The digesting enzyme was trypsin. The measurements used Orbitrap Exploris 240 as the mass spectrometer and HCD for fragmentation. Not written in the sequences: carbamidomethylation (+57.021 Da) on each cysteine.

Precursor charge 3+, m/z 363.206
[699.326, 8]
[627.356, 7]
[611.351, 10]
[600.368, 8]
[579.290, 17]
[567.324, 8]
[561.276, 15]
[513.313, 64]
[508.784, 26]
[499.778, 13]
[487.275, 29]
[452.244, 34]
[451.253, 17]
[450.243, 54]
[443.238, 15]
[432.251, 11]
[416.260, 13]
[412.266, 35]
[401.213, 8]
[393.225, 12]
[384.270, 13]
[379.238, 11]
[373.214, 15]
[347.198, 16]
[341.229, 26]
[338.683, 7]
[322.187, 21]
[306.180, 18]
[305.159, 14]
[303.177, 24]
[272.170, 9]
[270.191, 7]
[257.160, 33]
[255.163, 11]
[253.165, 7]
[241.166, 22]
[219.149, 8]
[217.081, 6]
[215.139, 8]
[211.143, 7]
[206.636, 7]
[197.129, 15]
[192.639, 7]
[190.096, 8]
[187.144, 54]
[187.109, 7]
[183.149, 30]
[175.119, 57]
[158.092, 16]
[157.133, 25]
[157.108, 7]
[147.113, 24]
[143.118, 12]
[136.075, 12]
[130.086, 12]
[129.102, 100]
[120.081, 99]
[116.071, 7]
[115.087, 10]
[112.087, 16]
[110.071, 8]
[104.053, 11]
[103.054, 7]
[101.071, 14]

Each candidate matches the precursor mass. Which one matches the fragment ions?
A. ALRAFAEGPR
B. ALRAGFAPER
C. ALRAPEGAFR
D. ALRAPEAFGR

Option C: ALRAPEGAFR. Series b and y, matched ions: 7 for A, 7 for B, 11 for C and 9 for D.

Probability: 0.99
Annotated peaks:
120.081  immonium F
175.119  y1
450.243  y4
412.266  b4
452.244  y8 2+
341.229  b3
508.784  y9 2+
157.133  a2
322.187  y2
579.290  y5
112.087  immonium R-NH3
158.092  y1-NH3
561.276  y5-H2O
443.238  y8-H2O 2+
305.159  y2-NH3
384.270  a4
499.778  y9-H2O 2+
393.225  y3
255.163  b5 2+
206.636  b4 2+
157.108  y1-H2O